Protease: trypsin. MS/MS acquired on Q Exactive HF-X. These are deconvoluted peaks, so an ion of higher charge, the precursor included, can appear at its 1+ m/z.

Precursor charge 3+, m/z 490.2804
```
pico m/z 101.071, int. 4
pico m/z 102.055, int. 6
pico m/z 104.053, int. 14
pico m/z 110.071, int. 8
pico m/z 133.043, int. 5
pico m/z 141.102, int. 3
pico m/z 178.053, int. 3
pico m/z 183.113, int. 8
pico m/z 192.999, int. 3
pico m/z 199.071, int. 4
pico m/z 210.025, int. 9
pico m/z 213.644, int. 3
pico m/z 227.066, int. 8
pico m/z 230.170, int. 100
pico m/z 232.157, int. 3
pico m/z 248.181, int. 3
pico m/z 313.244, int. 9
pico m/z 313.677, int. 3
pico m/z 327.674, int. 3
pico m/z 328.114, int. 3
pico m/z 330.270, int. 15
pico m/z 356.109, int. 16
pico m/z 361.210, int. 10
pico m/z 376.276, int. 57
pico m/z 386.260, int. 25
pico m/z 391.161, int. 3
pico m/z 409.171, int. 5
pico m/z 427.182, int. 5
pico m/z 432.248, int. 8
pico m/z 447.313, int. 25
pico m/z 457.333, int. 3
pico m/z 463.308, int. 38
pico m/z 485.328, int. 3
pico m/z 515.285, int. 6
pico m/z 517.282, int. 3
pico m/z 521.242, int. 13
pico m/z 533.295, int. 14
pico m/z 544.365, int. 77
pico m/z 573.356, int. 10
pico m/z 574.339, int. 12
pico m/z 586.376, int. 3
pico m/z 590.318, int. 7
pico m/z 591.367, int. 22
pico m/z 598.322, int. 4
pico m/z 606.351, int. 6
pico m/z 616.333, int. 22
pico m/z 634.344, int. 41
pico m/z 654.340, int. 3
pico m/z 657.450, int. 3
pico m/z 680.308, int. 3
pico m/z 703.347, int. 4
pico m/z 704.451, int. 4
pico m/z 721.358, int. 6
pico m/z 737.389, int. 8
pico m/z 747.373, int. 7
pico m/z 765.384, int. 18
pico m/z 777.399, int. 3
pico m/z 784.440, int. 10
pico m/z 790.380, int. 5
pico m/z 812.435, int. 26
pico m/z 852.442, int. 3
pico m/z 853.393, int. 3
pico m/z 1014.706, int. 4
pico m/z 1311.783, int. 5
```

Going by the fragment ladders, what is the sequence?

The precursor sits at m/z 490.2804 with charge 3+, so the neutral mass is 1467.819 Da.

y ladder, read from the C-terminal end, beginning with water plus a proton (19.018):
y1 376.276: +357.258 = K(+229.16)
y2 463.308: +87.032 = S
y3 591.367: +128.059 = Q
y4 704.451: +113.084 = L/I
Gap from the last y ion to MH+: 764.38 = an unassigned stretch

From the N-terminus, the b series, with one proton (1.007) as its origin:
b1 361.210: +360.203 = M with the terminal +229.16
b2 432.248: +71.038 = A
b3 533.295: +101.047 = T
b4 634.344: +101.049 = T
b5 765.384: +131.040 = M

The peptide comes out as (tmt)-MATTMIQSK(tmt), calculated mass 1467.820 Da. The masses do not tell L from I, so that choice is not read from the ladders.

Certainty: very high, 99%
Ion assignments:
230.170,cleaved tag
376.276,y1
634.344,b4
463.308,y2
591.367,y3
616.333,b4-H2O
765.384,b5
533.295,b3
104.053,imm M
574.339,y3-NH3
361.210,b1
573.356,y3-H2O
737.389,a5
432.248,b2
747.373,b5-H2O
606.351,a4
515.285,b3-H2O
101.071,imm Q
704.451,y4
232.157,y2++